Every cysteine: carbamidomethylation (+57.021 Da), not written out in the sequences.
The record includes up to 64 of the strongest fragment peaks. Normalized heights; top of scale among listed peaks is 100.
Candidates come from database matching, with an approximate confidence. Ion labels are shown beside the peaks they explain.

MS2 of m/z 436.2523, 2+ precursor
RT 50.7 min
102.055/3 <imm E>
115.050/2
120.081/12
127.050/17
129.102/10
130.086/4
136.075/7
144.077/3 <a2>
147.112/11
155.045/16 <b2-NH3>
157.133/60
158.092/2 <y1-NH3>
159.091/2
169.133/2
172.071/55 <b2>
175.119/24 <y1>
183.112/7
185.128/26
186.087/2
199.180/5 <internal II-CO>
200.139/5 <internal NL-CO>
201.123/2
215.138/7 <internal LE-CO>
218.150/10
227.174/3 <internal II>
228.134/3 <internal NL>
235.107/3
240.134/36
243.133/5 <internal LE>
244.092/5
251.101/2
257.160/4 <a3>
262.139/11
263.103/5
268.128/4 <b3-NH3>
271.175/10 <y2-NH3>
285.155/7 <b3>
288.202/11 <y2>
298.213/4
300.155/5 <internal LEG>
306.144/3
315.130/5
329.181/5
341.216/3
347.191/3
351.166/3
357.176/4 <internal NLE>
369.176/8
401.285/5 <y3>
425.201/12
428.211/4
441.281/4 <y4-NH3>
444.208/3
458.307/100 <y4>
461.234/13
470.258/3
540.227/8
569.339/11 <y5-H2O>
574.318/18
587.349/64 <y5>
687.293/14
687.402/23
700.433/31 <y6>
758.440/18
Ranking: {"GNLEGIIR": 0.99}
Modified residues: none
Chemical formula: C37H66N12O12
Theoretical neutral mass: 870.4923 Da
Precursor error: -2.6 ppm
Matched intensity: 50%
Bonds covered: 6 of 7
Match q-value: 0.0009
Source protein: Golgin subfamily B member 1 (GOLGB1, Q14789)
Residues: 2336-2343
Order not fixed by the main ion series: G1-N2

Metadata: Biological source: Homo sapiens. The sample: strain: VCaP; material: prostate cancer cell line. The enzyme used for digestion was trypsin. Run on Q Exactive Plus, fragmented with HCD.